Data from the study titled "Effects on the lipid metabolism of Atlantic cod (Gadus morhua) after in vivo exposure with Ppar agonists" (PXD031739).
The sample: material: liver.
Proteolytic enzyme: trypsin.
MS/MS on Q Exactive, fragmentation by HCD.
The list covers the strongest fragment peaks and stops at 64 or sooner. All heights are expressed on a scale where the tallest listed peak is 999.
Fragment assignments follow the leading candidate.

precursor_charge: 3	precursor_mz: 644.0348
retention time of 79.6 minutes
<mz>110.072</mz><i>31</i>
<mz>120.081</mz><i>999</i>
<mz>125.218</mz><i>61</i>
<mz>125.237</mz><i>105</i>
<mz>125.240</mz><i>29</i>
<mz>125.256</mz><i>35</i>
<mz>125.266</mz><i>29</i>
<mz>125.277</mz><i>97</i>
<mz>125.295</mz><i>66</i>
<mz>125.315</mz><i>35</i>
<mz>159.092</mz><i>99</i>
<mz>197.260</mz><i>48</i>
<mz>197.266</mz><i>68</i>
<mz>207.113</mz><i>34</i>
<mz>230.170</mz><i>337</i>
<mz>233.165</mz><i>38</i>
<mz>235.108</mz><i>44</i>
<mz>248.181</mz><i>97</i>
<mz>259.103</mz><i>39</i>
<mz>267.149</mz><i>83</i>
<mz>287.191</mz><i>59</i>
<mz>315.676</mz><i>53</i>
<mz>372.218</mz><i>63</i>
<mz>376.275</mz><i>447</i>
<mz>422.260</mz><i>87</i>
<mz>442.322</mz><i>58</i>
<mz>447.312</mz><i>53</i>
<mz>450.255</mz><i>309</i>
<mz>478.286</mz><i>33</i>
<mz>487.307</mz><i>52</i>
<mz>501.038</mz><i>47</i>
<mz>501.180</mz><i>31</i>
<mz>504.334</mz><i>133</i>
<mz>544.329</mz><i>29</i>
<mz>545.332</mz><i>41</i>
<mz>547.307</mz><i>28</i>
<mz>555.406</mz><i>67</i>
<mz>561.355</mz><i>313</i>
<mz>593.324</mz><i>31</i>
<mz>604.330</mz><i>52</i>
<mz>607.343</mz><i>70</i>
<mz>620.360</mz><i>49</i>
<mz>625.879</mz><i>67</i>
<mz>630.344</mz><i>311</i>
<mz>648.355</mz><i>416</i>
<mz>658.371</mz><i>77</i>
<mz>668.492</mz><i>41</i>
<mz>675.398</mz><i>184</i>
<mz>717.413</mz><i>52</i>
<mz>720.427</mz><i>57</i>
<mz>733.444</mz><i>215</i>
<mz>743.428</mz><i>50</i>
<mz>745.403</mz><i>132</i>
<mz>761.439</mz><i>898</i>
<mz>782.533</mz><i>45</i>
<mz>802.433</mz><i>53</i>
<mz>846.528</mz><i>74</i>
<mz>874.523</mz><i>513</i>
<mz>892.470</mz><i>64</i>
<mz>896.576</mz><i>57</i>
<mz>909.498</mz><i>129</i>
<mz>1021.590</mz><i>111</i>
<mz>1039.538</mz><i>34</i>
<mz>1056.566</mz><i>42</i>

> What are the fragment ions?
120.08 -> imm. F | 207.11 -> int FS-CO | 230.17 -> tag ion | 235.11 -> int FS | 259.10 -> int SNG | 287.19 -> b1 | 376.28 -> y1 | 422.26 -> a2 | 450.26 -> b2 | 487.31 -> y2-NH3 | 504.33 -> y2 | 544.33 -> y3-NH3 | 547.31 -> b3 | 561.36 -> y3 | 620.36 -> a4 | 630.34 -> b4-H2O | 648.36 -> b4 | 658.37 -> y4-NH3 | 675.40 -> y4 | 733.44 -> a5 | 743.43 -> b5-H2O | 745.40 -> y5-NH3 | 761.44 -> b5 | 846.53 -> a6 | 874.52 -> b6 | 892.47 -> y6-NH3 | 909.50 -> y6 | 1021.59 -> b7 | 1039.54 -> y7-NH3 | 1056.57 -> y7

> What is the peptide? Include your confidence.
(tmt)-GYPTLLFFSNGQK(tmt), probability 99%

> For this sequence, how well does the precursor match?
Theoretical m/z = 644.0328, thus error = +3.1 ppm.

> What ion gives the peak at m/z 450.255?
It is b2 at m/z 450.255: the first 2 residues (GY), charge 1+.

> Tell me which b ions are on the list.
b1, b2, b3, b4, b5, b6 and b7.